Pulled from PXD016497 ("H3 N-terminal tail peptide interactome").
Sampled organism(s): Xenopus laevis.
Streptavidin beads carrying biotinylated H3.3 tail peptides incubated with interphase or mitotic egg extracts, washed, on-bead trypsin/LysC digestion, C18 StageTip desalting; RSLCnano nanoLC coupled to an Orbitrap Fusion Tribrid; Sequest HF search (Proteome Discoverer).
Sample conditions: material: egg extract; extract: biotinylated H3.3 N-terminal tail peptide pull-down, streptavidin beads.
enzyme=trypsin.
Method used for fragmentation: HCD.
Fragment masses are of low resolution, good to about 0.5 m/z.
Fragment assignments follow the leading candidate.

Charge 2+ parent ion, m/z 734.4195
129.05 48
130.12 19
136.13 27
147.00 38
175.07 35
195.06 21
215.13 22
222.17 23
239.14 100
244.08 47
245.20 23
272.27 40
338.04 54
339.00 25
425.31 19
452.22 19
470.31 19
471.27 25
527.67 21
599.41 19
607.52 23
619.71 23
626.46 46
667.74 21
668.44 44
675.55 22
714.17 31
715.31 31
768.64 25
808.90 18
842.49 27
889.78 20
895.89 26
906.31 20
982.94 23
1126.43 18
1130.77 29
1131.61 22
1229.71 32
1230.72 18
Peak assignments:
y1+ +K	147.00
y6+	626.46
y10+	1130.77
y11+ +V	1229.71
b2+ +TH	239.14
b3+ +V	338.04
b4+ +N	452.22
b6+ +YV	714.17
b7+ +Q	842.49
b8++ +P	470.31
y1-H2O+	129.05
Y immonium	136.13
y10+ isotope	1131.61
y11+ isotope	1230.72
Possible sequences:
* THVNYVQPLVAVK	99%
Molecular formula: C68H110N18O18
Calculated monoisotopic mass: 1466.8245 Da
Precursor error: -0.1 ppm
Bond coverage: 7 of 12
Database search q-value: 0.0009
Protein: Sodium/potassium-transporting ATPase subunit beta (atp1b3.L, Q7ZWT4)
Precursor neutral mass: 1466.824 Da